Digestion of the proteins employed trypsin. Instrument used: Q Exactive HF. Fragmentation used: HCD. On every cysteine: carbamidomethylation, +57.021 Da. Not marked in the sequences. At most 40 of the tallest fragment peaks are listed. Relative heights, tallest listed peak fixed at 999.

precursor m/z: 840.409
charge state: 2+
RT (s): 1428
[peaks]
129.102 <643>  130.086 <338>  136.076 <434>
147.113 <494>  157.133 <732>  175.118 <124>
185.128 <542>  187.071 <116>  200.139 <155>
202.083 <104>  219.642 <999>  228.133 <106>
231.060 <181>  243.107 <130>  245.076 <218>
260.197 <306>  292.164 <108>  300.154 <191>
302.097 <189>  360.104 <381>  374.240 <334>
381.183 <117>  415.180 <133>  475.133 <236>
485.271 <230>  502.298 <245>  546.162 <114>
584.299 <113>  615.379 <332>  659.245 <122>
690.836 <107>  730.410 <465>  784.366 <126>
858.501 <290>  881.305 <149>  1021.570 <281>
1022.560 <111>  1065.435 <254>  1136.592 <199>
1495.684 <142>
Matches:
  LADDEDYKDIQNLK (confidence 99%)
Modifications: none
Share of listed intensity explained: 82%
Backbone bonds with an ion: 12 of 13
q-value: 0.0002
Observed mass: 1678.803 Da
Interpreted peaks:
m/z 129.102: y(1)-H2O
m/z 130.086: y(1)-NH3
m/z 136.076: Imm-Y
m/z 147.113: y(1)
m/z 157.133: a(2)
m/z 185.128: b(2)
m/z 187.071: AD internal
m/z 200.139: NL-CO internal
m/z 228.133: NL internal
m/z 231.060: DD internal
m/z 243.107: QN internal
m/z 245.076: DE internal
m/z 260.197: y(2)
m/z 292.164: YK internal
m/z 300.154: b(3)
m/z 302.097: ADD internal
m/z 360.104: DDE internal
m/z 374.240: y(3)
m/z 415.180: b(4)
m/z 475.133: DDED internal
m/z 485.271: y(4)-NH3
m/z 502.298: y(4)
m/z 615.379: y(5)
m/z 659.245: b(6)
m/z 690.836: y(11)++
m/z 730.410: y(6)
m/z 858.501: y(7)
m/z 1021.570: y(8)
m/z 1065.435: b(9)
m/z 1136.592: y(9)
m/z 1495.684: y(12)